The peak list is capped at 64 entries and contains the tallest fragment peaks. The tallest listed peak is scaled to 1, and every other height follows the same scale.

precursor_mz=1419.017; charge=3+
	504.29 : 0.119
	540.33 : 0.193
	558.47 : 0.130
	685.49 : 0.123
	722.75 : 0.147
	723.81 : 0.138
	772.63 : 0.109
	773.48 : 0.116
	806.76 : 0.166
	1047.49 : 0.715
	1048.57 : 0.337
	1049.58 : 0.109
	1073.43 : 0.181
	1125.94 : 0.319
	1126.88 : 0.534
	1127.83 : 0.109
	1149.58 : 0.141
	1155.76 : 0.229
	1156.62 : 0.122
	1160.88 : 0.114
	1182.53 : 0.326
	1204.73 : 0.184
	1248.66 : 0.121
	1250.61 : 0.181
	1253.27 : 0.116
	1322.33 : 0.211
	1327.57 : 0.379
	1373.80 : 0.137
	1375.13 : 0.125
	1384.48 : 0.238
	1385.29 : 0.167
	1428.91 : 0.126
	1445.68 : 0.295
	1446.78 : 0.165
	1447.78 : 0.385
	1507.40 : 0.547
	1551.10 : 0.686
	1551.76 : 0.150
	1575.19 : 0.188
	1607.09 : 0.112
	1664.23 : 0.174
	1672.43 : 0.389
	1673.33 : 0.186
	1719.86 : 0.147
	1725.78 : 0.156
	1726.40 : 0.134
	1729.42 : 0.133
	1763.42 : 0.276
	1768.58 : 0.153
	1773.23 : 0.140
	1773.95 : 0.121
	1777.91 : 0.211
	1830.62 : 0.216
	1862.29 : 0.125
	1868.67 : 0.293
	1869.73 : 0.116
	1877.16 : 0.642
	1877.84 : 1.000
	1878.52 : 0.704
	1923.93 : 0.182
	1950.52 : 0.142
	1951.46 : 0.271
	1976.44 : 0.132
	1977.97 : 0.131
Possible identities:
#1 [+42.0106]-AELFPLAEELSC[+57.0215]SIC[+57.0215]LEPFK[+304.2054]EPVTTPC[+57.0215]GHNFC[+57.0215]R | 0.90
Molecular formula: C180[13C]7H288N47[15N]O57S4
Calculated mass: 4254.0201 Da
Share of listed intensity explained: 37%
Cleavages seen: 9 of 32
Source protein: E3 ubiquitin/ISG15 ligase TRIM25 (Trim25, Q6P7B3)
Neutral mass: 4254.029 Da
Order not shown by the fragments: A1-L3, P5-L10, C12-I14, C15-E17, P18-E21, P22-T25, P26-H29, N30-R33
Fragment assignments: 685.49 a6, 1047.49 y8, 1048.57 y8 isotope, 1125.94 y16++, 1155.76 b10, 1156.62 b10 isotope, 1327.57 y19++, 1445.68 y12, 1446.78 y12 isotope, 1507.40 y22++, 1551.10 y23++, 1830.62 b29++, 1877.16 y29++, 1878.52 b30-H2O++, 1950.52 y30++

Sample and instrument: Sample origin: Rattus rattus. Recorded for this sample: material: INS-1E insulinoma cells; strain: INS-1E. Protein digestion was performed with trypsin. Mass spectrometer: LTQ Orbitrap Velos. Fragmentation method: CID. Low-resolution MS/MS; allow 0.5 m/z on fragment masses.